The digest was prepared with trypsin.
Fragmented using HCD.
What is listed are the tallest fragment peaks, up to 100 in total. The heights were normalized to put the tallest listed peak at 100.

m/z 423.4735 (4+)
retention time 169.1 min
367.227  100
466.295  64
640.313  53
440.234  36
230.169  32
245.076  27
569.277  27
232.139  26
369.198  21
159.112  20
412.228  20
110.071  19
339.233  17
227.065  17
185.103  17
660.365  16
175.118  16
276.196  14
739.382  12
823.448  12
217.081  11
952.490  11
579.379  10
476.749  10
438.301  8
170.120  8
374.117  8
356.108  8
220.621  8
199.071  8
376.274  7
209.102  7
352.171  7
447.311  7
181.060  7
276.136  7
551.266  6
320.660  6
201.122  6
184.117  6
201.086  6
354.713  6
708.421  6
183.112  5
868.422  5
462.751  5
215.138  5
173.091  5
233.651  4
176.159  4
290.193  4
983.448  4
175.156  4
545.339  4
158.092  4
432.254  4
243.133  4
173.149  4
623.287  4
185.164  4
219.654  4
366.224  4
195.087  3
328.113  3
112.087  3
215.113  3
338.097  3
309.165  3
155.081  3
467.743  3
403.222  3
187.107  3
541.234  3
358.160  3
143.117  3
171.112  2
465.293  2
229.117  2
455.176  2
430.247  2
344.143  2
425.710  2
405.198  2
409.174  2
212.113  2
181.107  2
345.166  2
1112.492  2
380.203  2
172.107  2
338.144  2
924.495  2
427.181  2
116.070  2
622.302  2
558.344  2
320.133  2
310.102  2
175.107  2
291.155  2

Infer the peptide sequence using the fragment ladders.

The precursor appears at m/z 423.4735 with charge 4+; its neutral mass is 1689.865 Da.

In the y series, reading runs from the C-terminus and begins at water plus a proton (19.018):
y1 175.118: +156.100 = R
y2 232.139: +57.021 = G
y3 369.198: +137.059 = H
y4 440.234: +71.036 = A
y5 569.277: +129.043 = E
y6 640.313: +71.036 = A
y7 739.382: +99.069 = V
y8 868.422: +129.040 = E
y9 983.448: +115.026 = D
y10 1112.492: +129.044 = E
Delta mass, final y ion to intact peptide (MH+): 578.38 = a gap, not read here

b ladder (N-terminus first), start = proton (1.007):
b1 367.227: +366.220 = H with the terminal +229.16
b2 466.295: +99.068 = V
b3 579.379: +113.084 = L/I
b4 708.421: +129.042 = E
b5 823.448: +115.027 = D
b6 952.490: +129.042 = E

Record: peptide [TMT6plex]-HVIEDEVAEAHGR, matched; mass 1689.864 Da, calculated. Telling L from I takes more than these masses.

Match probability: 0.99
Identified fragments: immonium H (110.071); immonium R-NH3 (112.087); int VA-CO (143.117); y1-NH3 (158.092); int VA (171.112); int AE-CO (173.091); y1 (175.118); int AH-CO (181.107); b1++ (184.117); y3++ (185.103); int HG (195.087); int AE (201.086); int EV-CO (201.122); int AH (209.102); y2-NH3 (215.113); int IE-CO (215.138); int ED-CO (217.081); y4++ (220.621); int ED-H2O (227.065); int EV (229.117); intact tag (230.169); y2 (232.139); b2++ (233.651); int IE (243.133); int ED (245.076); y5-H2O++ (276.136); b3++ (290.193); int EAH-H2O (320.133); y6++ (320.660); int EAH (338.144); a1 (339.233); int DEV (344.143); y3-NH3 (352.171); b4++ (354.713); int EDE-H2O (356.108); int IED (358.160); b1 (367.227); y3 (369.198); int EDE (374.117); b5-H2O++ (403.222); b5++ (412.228); y8-H2O++ (425.710); a2 (438.301); y4 (440.234); b2 (466.295); b6-H2O++ (467.743); b6++ (476.749); y5-H2O (551.266); y5 (569.277); b3 (579.379); y6-H2O (622.302); y6-NH3 (623.287); y6 (640.313); b4 (708.421); y7 (739.382); b5 (823.448); y8 (868.422); a6 (924.495); b6 (952.490); y9 (983.448); y10 (1112.492)